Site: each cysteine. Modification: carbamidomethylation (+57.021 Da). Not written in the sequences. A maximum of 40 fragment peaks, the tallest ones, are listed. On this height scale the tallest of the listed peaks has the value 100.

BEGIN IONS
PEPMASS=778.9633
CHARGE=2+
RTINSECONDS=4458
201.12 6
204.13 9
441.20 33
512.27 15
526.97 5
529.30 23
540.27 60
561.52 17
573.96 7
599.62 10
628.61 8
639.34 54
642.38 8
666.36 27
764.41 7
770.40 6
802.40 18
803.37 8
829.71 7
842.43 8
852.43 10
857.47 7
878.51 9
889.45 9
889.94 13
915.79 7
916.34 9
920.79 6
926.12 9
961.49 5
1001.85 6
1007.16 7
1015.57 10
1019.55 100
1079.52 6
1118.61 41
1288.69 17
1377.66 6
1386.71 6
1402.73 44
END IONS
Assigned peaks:
y12-H2O++ 642.38
ID: RVVAQLLTLMDGLK 60%
Precursor neutral mass: 1555.912 Da

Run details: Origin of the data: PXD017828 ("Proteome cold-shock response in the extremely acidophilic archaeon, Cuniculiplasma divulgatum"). Sampled organism(s): Cuniculiplasma divulgatum. The study asks how the acidophilic archaeon Cuniculiplasma divulgatum responds to a short cold shock. Triplicate exponential cultures grown at 37 °C were split; one half was placed at 0 °C for 3 h while the other half stayed at 37 °C, and intracellular proteomes were compared by label-free quantification. Recorded for this sample: strain: S5 (JCM 30642T); material: cells; medium: modified DSMZ medium 88. enzyme=trypsin.